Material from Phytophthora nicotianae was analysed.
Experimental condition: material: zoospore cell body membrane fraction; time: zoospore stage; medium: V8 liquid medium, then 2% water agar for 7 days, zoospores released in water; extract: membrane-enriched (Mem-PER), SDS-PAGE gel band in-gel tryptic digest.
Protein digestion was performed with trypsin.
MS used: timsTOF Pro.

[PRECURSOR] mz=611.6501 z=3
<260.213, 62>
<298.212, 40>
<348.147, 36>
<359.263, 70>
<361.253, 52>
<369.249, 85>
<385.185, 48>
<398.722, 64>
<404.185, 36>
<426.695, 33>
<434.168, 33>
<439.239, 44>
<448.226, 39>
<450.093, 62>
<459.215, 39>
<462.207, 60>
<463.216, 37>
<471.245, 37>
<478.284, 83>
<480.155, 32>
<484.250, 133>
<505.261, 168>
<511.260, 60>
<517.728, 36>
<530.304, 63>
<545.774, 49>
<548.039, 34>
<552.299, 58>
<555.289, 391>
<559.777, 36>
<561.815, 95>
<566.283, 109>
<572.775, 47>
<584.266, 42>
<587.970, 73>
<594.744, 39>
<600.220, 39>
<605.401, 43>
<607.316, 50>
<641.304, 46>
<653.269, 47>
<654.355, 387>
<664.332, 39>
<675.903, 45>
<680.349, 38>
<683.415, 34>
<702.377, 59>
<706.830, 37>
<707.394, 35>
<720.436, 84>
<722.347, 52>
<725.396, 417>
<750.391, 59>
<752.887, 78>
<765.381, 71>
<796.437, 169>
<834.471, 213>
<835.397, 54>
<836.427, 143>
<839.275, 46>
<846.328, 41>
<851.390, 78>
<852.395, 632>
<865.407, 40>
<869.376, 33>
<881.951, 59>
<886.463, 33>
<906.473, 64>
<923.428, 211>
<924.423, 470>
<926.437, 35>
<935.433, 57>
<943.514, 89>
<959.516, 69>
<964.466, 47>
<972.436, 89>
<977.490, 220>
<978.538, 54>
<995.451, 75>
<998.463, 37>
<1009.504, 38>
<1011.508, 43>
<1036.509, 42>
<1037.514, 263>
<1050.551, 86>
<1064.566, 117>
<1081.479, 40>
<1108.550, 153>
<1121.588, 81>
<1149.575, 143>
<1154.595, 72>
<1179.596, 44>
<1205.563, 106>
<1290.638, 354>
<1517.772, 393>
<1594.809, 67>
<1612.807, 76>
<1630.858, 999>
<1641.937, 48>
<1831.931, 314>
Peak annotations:
484.250: y4
555.289: y5
654.355: y6
725.396: y7
796.437: y8
398.722: y8²⁺
1290.638: y12
702.377: y13²⁺
1517.772: y14
1630.858: y15
587.970: y16³⁺
680.349: b6
924.423: b8
1037.514: b9
1108.550: b10
1179.596: b11
707.394: y7-H2O
750.391: y14-H2O²⁺
545.774: b10-H2O²⁺
835.397: b16-NH3²⁺
Best hit: AMLNIHEDIAAVAEAHK, firm, 99%
Modifications: none
Precursor error: +1.9 ppm
Share of listed intensity explained: 43%
Bond coverage: 12 of 16
Order not fixed by the main ion series: E7-D8, E14-K17